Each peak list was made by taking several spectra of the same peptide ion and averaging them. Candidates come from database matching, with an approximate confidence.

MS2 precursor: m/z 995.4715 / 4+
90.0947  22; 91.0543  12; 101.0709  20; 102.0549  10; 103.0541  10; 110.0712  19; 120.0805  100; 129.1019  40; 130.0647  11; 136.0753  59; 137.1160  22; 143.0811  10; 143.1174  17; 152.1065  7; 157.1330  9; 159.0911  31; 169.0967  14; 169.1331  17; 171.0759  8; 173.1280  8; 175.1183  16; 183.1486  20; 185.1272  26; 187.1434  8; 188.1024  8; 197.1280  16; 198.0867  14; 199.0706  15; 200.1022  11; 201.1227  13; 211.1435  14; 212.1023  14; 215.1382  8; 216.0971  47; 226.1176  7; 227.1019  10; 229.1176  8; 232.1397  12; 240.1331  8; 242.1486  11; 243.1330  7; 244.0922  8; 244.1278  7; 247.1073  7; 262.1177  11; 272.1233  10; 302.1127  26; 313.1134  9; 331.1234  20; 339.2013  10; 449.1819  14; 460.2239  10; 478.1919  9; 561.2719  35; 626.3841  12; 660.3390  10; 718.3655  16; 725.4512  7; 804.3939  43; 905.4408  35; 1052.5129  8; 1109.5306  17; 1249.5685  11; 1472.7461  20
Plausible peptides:
1) NTDFFGLVDGLNFAVQYQGKNGNPSGEGFTSGVTNNGR, 90%
Chemical formula: C173H256N50O59 | Theoretical neutral mass: 3977.8569 Da | Intensity explained: 52%
Assigned peaks: 175.1183 [y1] | 232.1397 [y2] | 460.2239 [y4] | 561.2719 [y5] | 660.3390 [y6] | 804.3939 [y8] | 905.4408 [y9] | 1052.5129 [y10] | 1109.5306 [y11] | 216.0971 [b2] | 331.1234 [b3] | 478.1919 [b4] | 198.0867 [b2-H2O] | 199.0706 [b2-NH3] | 313.1134 [b3-H2O] | 188.1024 [a2] | 173.1280 [int(VT-CO)] | 201.1227 [int(VT)] | 212.1023 [int(NP)] | 226.1176 [int(SGV-H2O)] | 244.0922 [int(GEG)] | 244.1278 [int(SGV)] | 262.1177 [int(NF)] | 272.1233 [int(VDG)] | 101.0709 [imm(Q)] | 102.0549 [imm(E)] | 120.0805 [imm(F)] | 136.0753 [imm(Y)]

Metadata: The specimen is from Escherichia coli. Dissociation method: HCD.